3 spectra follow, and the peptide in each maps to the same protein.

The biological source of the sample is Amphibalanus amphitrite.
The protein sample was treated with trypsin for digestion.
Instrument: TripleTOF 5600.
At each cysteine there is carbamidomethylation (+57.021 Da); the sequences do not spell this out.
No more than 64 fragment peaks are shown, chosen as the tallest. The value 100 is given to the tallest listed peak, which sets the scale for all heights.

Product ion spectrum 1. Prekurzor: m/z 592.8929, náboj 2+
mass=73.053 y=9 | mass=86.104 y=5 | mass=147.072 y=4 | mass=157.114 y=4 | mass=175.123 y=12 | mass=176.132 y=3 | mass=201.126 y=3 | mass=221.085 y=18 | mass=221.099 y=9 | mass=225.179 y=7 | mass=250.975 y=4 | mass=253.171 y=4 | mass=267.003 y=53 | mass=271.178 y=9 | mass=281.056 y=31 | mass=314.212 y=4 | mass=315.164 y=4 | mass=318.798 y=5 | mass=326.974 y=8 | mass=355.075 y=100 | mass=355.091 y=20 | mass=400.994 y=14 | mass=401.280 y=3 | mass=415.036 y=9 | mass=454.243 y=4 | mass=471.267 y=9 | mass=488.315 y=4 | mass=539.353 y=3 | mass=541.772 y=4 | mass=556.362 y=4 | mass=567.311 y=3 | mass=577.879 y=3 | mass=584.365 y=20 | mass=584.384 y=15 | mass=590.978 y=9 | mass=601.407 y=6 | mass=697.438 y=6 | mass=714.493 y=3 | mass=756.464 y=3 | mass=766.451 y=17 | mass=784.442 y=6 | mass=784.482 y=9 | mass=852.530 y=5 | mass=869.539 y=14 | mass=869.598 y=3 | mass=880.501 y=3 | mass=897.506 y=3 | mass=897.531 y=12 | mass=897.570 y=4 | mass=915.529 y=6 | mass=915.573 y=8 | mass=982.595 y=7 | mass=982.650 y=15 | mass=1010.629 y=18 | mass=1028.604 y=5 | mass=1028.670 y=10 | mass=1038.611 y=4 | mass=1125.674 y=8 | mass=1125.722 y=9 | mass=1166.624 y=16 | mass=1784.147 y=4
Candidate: RLSNILSLLR - near certain, 99%
Annotated peaks: 584.365 -> b5, 1010.629 -> b9, 766.451 -> b7-H2O, 982.650 -> a9, 584.384 -> y5-NH3, 175.123 -> y1, 1028.670 -> y9, 784.482 -> b7, 271.178 -> y2-NH3, 471.267 -> b4, 915.573 -> y8, 697.438 -> b6, 601.407 -> y5, 315.164 -> internal LSN, 454.243 -> b4-NH3, 556.362 -> a5, 897.570 -> b8, 488.315 -> y4, 314.212 -> internal ILS, 253.171 -> b2-NH3, 401.280 -> y3, 567.311 -> b5-NH3, 714.493 -> y6, 880.501 -> b8-NH3

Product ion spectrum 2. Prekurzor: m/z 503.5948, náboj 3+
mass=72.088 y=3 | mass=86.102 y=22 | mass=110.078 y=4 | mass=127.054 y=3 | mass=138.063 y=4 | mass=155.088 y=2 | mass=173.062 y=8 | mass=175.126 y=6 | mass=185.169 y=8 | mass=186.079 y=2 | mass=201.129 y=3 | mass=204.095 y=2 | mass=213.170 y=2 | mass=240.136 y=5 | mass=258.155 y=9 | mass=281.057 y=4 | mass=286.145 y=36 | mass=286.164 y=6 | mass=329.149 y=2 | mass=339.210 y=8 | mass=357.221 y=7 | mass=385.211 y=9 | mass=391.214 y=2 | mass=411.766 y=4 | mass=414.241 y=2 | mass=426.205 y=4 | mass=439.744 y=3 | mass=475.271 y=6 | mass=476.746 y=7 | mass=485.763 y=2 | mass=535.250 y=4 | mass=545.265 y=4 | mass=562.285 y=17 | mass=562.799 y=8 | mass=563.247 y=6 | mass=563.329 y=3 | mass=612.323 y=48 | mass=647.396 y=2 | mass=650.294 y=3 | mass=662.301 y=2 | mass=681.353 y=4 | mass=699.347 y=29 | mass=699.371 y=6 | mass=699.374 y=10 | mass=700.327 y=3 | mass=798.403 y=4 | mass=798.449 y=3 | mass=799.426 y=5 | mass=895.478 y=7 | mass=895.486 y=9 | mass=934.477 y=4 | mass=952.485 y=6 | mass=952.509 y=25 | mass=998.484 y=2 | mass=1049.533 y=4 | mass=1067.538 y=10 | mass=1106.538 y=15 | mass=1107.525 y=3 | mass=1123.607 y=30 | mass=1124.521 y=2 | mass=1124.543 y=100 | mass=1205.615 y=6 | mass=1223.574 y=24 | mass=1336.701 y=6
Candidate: GDIVGDGPVHSNSVR - near certain, 99%
Annotated peaks: 1124.543 -> y11, 612.323 -> y12^2, 286.145 -> b3, 699.347 -> y6, 1223.574 -> y12, 562.285 -> y5, 1106.538 -> y11-H2O, 1067.538 -> y10, 385.211 -> b4, 173.062 -> b2, 357.221 -> a4, 895.478 -> y8, 476.746 -> y9^2, 175.126 -> y1, 475.271 -> y4, 1336.701 -> y13, 1205.615 -> y12-H2O, 952.485 -> y9, 798.403 -> y7, 1049.533 -> y10-H2O, 681.353 -> y6-H2O, 545.265 -> y5-NH3, 934.477 -> y9-H2O, 1107.525 -> y11-NH3, 439.744 -> y8-NH3^2, 329.149 -> internal VGDG, 391.214 -> y7-NH3^2

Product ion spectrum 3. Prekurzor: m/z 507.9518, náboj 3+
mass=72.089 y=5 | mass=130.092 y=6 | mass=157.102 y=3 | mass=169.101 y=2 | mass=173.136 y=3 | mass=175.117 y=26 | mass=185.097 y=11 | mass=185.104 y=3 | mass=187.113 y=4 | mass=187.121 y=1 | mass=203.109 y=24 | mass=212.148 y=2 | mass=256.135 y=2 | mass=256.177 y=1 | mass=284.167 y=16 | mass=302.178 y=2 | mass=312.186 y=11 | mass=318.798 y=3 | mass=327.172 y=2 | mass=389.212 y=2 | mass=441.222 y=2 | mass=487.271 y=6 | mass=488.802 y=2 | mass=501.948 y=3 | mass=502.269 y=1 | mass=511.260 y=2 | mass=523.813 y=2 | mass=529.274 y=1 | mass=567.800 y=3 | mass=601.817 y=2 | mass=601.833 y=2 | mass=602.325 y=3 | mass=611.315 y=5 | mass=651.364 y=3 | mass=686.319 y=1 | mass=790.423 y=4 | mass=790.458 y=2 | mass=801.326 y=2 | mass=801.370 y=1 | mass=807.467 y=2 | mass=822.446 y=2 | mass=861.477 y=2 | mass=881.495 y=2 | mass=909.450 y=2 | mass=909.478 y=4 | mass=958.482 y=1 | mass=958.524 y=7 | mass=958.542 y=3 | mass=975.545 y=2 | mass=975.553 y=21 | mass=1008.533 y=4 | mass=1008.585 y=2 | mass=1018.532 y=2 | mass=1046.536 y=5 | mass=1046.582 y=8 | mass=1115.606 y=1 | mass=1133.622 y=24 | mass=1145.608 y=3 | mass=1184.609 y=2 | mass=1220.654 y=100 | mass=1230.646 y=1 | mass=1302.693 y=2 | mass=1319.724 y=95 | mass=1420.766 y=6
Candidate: TTVSSAPAPIREHR - near certain, 99%
Annotated peaks: 1220.654 -> y11, 1319.724 -> y12, 175.117 -> y1, 203.109 -> b2, 1133.622 -> y10, 284.167 -> b3-H2O, 185.097 -> b2-H2O, 312.186 -> y2, 1046.582 -> y9, 958.524 -> y8-NH3, 1420.766 -> y13, 790.423 -> y6-NH3, 651.364 -> y12-H2O^2, 501.948 -> precursor-H2O^3, 602.325 -> y11-NH3^2, 1302.693 -> y12-NH3, 523.813 -> y9^2, 389.212 -> b4, 975.545 -> y8, 861.477 -> y7-NH3, 256.135 -> internal SAP, 807.467 -> y6, 441.222 -> y3, 169.101 -> internal AP, 327.172 -> internal SAPA, 302.178 -> b3, 601.817 -> y11-H2O^2, 529.274 -> b6-H2O, 1115.606 -> y10-H2O, 502.269 -> precursor-NH3^3

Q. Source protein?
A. TEP1-F (Mug2_1, A0A6A4VBF0).

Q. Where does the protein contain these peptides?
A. RLSNILSLLR (86-95), TTVSSAPAPIREHR (108-121), GDIVGDGPVHSNSVR (429-443).

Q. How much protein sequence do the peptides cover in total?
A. The protein has 1162 residues and they cover 39 of them (3%).